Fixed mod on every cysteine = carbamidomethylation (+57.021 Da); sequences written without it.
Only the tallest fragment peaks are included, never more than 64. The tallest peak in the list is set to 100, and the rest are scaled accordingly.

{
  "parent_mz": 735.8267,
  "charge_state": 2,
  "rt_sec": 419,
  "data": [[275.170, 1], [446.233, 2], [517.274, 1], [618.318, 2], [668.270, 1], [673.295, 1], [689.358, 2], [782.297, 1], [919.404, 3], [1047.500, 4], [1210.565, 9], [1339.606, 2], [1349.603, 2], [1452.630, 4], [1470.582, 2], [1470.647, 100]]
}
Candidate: MEYKDDATAGNGAK
Posterior probability: 99%
Modified residues: none | Calculated mass: 1469.6457 Da | Mass error: -4.6 ppm | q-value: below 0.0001 | Organism: Akkermansia muciniphila | Precursor neutral mass: 1469.639 Da
Peak annotations: 1470.647 precursor; 1210.565 y12; 1047.500 y11; 919.404 y10; 689.358 y8; 1339.606 y13; 618.318 y7; 446.233 y5; 782.297 b6; 517.274 y6; 275.170 y3

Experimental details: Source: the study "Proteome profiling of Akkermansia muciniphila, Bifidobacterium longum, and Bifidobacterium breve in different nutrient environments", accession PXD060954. This sample is of Akkermansia muciniphila ATCC BAA-835 origin. Enzyme: trypsin. These spectra were measured on timsTOF Pro.